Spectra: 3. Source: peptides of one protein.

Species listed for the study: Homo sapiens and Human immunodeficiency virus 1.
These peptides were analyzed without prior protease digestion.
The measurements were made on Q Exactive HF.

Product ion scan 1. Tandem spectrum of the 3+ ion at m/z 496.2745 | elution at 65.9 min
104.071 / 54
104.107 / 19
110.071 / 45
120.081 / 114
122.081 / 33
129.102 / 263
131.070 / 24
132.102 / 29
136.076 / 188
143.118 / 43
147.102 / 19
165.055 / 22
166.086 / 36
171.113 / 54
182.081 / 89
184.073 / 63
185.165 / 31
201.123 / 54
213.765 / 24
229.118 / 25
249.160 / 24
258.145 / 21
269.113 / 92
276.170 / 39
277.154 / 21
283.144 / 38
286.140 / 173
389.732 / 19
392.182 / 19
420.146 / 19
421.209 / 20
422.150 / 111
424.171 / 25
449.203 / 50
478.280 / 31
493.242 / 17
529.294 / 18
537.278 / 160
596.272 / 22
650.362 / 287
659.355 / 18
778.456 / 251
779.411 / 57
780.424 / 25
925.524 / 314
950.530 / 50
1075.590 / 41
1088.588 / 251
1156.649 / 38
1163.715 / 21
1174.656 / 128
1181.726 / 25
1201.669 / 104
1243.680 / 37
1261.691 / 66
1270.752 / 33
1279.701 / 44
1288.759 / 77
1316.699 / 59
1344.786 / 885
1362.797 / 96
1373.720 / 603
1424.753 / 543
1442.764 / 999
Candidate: LGDIYFKLFRASG
Probability: 0.99
Fragment assignments: imm F at 120.081; imm Y at 136.076; a2 at 143.118; b2 at 171.113; a3 at 258.145; b3 at 286.140; y7++ at 389.732; internal-DIY at 392.182; internal-GDIY at 449.203; y5 at 537.278; y6 at 650.362; y7 at 778.456; y8 at 925.524; b8 at 950.530; y9 at 1088.588; y10 at 1201.669; y11 at 1316.699; y12 at 1373.720

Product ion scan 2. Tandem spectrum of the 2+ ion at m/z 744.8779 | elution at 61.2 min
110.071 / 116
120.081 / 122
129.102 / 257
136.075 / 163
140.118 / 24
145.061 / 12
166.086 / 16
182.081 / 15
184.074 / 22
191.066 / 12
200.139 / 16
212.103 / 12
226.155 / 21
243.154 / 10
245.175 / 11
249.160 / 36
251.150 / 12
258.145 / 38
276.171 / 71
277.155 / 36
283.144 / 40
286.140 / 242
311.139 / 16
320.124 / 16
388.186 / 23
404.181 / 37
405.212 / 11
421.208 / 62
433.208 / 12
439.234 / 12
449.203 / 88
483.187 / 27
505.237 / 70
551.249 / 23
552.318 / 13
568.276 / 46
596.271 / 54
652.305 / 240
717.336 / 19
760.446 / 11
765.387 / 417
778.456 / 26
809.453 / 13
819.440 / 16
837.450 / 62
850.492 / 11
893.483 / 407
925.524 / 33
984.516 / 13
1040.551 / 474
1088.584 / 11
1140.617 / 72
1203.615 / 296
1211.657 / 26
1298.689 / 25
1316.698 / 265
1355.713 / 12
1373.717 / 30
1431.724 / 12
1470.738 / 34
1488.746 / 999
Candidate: GDIYFKLFRASGD
Probability: 0.99
Fragment assignments: imm F at 120.081; imm Y at 136.075; a2 at 145.061; y2 at 191.066; internal-IY-CO at 249.160; a3 at 258.145; internal-FK at 276.171; internal-IY at 277.155; internal-YF-CO at 283.144; b3 at 286.140; internal-YF at 311.139; a4 at 421.208; internal-YFK at 439.234; b4 at 449.203; y5 at 505.237; internal-IYFK at 552.318; a5 at 568.276; b5 at 596.271; y6 at 652.305; y7 at 765.387; a7 at 809.453; b7-H2O at 819.440; b7 at 837.450; y8 at 893.483; b8 at 984.516; y9 at 1040.551; b9 at 1140.617; y10 at 1203.615; b10 at 1211.657; b11 at 1298.689; y11 at 1316.698; b12 at 1355.713; y12 at 1431.724; precursor at 1488.746

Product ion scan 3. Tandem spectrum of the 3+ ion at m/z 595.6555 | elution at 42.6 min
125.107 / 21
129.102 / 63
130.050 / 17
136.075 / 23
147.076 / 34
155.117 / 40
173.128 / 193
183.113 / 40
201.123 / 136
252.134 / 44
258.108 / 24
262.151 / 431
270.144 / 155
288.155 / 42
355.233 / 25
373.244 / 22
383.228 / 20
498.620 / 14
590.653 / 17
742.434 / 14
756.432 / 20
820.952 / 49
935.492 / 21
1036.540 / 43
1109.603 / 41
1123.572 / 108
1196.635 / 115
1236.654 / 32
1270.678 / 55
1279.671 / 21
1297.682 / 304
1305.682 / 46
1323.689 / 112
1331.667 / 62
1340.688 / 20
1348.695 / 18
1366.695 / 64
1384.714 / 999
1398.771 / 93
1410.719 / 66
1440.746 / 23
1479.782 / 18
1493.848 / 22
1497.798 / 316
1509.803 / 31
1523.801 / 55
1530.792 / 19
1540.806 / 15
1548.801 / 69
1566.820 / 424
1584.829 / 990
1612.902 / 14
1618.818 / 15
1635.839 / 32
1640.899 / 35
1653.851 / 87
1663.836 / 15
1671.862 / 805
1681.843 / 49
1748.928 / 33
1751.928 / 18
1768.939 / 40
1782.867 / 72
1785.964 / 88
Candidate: LSSLSTSTFKVTRDSR
Probability: 0.99
Fragment assignments: a2 at 173.128; b2-H2O at 183.113; b2 at 201.123; y2 at 262.151; b3-H2O at 270.144; b3 at 288.155; b4-H2O at 383.228; y9 at 1109.603; y10 at 1196.635; y11-H2O at 1279.671; y11 at 1297.682; y12-H2O at 1366.695; y12 at 1384.714; y13-H2O at 1479.782; y13 at 1497.798; b14 at 1523.801; y14-H2O at 1566.820; y14 at 1584.829; y15-H2O at 1653.851; y15 at 1671.862

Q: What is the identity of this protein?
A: Cation-independent mannose-6-phosphate receptor (IGF2R, P11717, Homo sapiens).